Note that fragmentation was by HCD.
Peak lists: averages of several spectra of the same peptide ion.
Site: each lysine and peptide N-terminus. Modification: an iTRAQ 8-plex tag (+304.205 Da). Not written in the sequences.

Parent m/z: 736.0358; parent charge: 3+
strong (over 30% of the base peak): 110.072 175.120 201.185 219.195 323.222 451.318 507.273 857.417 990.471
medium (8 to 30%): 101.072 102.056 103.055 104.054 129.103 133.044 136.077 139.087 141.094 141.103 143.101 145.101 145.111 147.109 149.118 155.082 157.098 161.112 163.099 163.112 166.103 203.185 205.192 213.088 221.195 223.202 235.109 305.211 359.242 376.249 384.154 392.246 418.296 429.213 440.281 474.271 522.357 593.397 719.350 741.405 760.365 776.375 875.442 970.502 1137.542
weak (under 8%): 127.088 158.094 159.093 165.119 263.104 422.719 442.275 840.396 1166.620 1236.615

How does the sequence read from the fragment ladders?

Precursor (3+) at m/z 736.0358: neutral mass 2205.086 Da.

y series | from C-terminus | start H2O + H+ (19.018):
y1 175.120: +156.102 = R
y3 359.242: +184.122 = possibly A + L/I (order not shown)
y4 474.271: +115.029 = D
y? 760.365: +286.094 = an open gap
y? 857.417: +97.052 = P
y? 970.502: +113.085 = L/I
Last y -> MH+ (whole peptide): 1235.59 = an open gap

b series, read from the N-terminus, starting from a proton (1.007):
b1 392.246: +391.239 = S with the terminal +304.21
b2 507.273: +115.027 = D
b4 719.350: +212.077 = possibly D + P (order not shown)
b5 776.375: +57.025 = G
b6 875.442: +99.067 = V
b7 990.471: +115.029 = D
b8 1137.542: +147.071 = F
b9 1236.615: +99.073 = V

Putting the steps together: SD{212.077}GVDFVLP{286.094}D{184.122}R. This is not a full sequence. Each L may be isoleucine.

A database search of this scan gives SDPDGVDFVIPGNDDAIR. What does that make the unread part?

Gap 212.077 -> PD (212.080)
Gap 286.094 -> GND (286.091)
Gap 184.122 -> AI (184.121)
Its calculated mass is 2205.086 Da, and the precursor gives 2205.086.

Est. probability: 0.99
Fragment assignments:
m/z 857.42: y8+
m/z 507.27: b2+
m/z 990.47: b7+
m/z 175.12: y1+
m/z 359.24: y3+
m/z 776.38: b5+
m/z 760.37: y7+
m/z 429.21: y8++
m/z 1137.54: b8+
m/z 305.21: intact tag
m/z 474.27: y4+
m/z 719.35: b4+
m/z 970.50: y9+
m/z 384.15: int(PGND)
m/z 392.25: b1+
m/z 875.44: b6+
m/z 1236.62: b9+
m/z 158.09: y1-NH3+
m/z 840.40: y8-NH3+